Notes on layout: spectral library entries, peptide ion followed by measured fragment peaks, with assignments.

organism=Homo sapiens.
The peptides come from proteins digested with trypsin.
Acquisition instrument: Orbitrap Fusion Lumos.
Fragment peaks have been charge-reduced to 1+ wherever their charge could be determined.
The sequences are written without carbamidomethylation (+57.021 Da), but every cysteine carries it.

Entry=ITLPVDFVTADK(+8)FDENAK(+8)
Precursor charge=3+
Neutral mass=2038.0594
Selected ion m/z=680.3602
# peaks
110.071 (int. 21)
120.081 (int. 28) F immonium
136.076 (int. 13)
137.116 (int. 13) y1-H2O
157.134 (int. 16)
169.133 (int. 23)
173.128 (int. 42) internal-VT-CO
178.253 (int. 37)
185.128 (int. 13)
185.164 (int. 30)
187.144 (int. 73) a2
195.089 (int. 16)
197.128 (int. 99) b2-H2O
199.180 (int. 54)
201.124 (int. 20) internal-VT
213.160 (int. 11)
215.139 (int. 73) b2
222.087 (int. 26)
227.175 (int. 23)
239.114 (int. 37)
262.151 (int. 50)
310.213 (int. 49) b3-H2O
312.155 (int. 24) internal-PVD
459.224 (int. 23) internal-PVDF
469.251 (int. 31) y4
469.301 (int. 11)
482.638 (int. 12)
558.290 (int. 13) internal-PVDFV
608.009 (int. 12)
653.559 (int. 12)
660.403 (int. 12)
662.900 (int. 13)
676.378 (int. 12)
694.724 (int. 22)
700.856 (int. 32) y12²⁺
718.641 (int. 13)
728.735 (int. 13)
741.065 (int. 15)
847.433 (int. 63) y15-H2O²⁺
847.920 (int. 18) y15-NH3²⁺
867.463 (int. 22) y7
870.504 (int. 25)
904.896 (int. 15)
943.497 (int. 15)
960.520 (int. 29)
1041.572 (int. 18)
1045.561 (int. 51)
1053.520 (int. 23) y9
1154.565 (int. 76) y10
1160.635 (int. 67)
1253.638 (int. 26) y11
1515.733 (int. 83) y13
1614.793 (int. 82) y14
1623.972 (int. 40)
1625.960 (int. 31)
1687.334 (int. 12)
1711.851 (int. 1000) y15
1824.936 (int. 335) y16
1853.040 (int. 86)
1925.988 (int. 91) y17
1968.076 (int. 74)
1969.075 (int. 112)
$$$$
Conf.: 0.99

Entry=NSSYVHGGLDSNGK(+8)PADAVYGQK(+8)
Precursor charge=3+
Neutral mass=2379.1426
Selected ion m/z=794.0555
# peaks
110.071 (int. 35) H immonium
129.102 (int. 47)
130.275 (int. 23)
137.104 (int. 41)
137.116 (int. 196) y1-H2O
156.297 (int. 25)
168.447 (int. 23)
174.332 (int. 25)
178.252 (int. 61)
186.658 (int. 27)
194.138 (int. 81) internal-GK(+8)
201.805 (int. 42)
202.082 (int. 77) b2
210.803 (int. 26)
239.878 (int. 28)
250.203 (int. 28)
273.142 (int. 29)
299.852 (int. 29)
380.485 (int. 31)
434.166 (int. 59) b4-H2O
466.302 (int. 325)
479.030 (int. 35)
493.216 (int. 35)
503.272 (int. 78) y4
522.751 (int. 33)
660.828 (int. 61)
669.833 (int. 104)
673.375 (int. 57) y6
678.382 (int. 244)
679.385 (int. 322)
688.309 (int. 58) b6
711.720 (int. 34)
725.850 (int. 56)
756.043 (int. 40) y22³⁺
771.796 (int. 32)
774.115 (int. 39)
782.380 (int. 43)
785.344 (int. 52)
834.716 (int. 37)
956.494 (int. 1000) y9
964.996 (int. 108) y19²⁺
1030.462 (int. 69) b10
1046.535 (int. 40) y20²⁺
1101.533 (int. 41)
1102.514 (int. 57)
1117.499 (int. 63) b11
1288.568 (int. 53) b13
1338.675 (int. 40)
1350.691 (int. 119) y13
1585.825 (int. 991)
1692.856 (int. 343) y17
1829.912 (int. 558) y18
$$$$
Conf.: 0.99

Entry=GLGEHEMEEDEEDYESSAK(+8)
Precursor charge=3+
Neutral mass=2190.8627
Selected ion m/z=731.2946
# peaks
110.071 (int. 22) H immonium
129.102 (int. 36)
136.076 (int. 57) Y immonium
143.118 (int. 133) a2
155.127 (int. 26) y1
169.098 (int. 21)
171.113 (int. 30) b2
241.082 (int. 19)
245.077 (int. 37)
277.154 (int. 24)
313.196 (int. 25) y3
327.134 (int. 23)
356.110 (int. 18)
400.229 (int. 63) y4
529.272 (int. 86) y5
559.305 (int. 32)
594.311 (int. 19)
623.279 (int. 27) b6
675.348 (int. 21)
678.357 (int. 48)
678.846 (int. 46)
690.657 (int. 21)
692.335 (int. 132) y6
709.336 (int. 24)
713.258 (int. 20)
727.335 (int. 20)
754.319 (int. 47) b7
771.427 (int. 54)
780.429 (int. 18)
788.427 (int. 18)
807.362 (int. 226) y7
828.435 (int. 20)
829.441 (int. 36)
883.363 (int. 105) b8
886.438 (int. 22)
918.394 (int. 22) y8-H2O
936.407 (int. 162) y8
943.434 (int. 73)
961.504 (int. 25)
980.539 (int. 44)
1012.406 (int. 115) b9
1036.552 (int. 23)
1048.539 (int. 32)
1065.450 (int. 65) y9
1072.527 (int. 43)
1117.605 (int. 20)
1127.432 (int. 157) b10
1147.531 (int. 70)
1177.585 (int. 21)
1180.477 (int. 57) y10
1220.586 (int. 57)
1233.624 (int. 26)
1256.474 (int. 59) b11
1290.637 (int. 20)
1291.629 (int. 37)
1333.674 (int. 372)
1442.776 (int. 90)
1443.537 (int. 43)
1460.773 (int. 1000)
1461.540 (int. 50)
1484.736 (int. 39)
1917.870 (int. 40)
1923.813 (int. 30)
2025.050 (int. 65)
$$$$
Conf.: 0.99